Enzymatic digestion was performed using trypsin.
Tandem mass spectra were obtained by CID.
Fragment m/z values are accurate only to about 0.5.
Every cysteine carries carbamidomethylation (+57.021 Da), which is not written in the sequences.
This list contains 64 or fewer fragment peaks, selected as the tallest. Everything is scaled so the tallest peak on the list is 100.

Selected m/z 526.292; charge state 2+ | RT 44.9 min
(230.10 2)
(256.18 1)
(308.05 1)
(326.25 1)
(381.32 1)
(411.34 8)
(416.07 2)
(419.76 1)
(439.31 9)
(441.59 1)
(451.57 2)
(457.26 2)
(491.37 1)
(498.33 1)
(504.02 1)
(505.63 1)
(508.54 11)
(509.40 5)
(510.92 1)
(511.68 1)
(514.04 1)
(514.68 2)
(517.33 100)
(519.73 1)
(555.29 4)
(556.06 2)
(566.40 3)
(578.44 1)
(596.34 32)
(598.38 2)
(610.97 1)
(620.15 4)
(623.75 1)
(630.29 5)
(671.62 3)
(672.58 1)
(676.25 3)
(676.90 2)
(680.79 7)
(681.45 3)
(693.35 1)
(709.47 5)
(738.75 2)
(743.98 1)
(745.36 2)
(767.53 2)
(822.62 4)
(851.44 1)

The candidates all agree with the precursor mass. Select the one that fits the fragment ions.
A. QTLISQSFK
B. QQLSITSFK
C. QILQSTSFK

A, sequence QTLISQSFK. Per candidate, the matched b and y ions number 8 for A, 3 for B and 2 for C.

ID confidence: confident, 99%
Peak identities: y5 596.34, y6 709.47, y7 822.62, b6 671.62, b4-NH3 439.31, precursor-H2O^2+ 517.33, b6 13C 672.58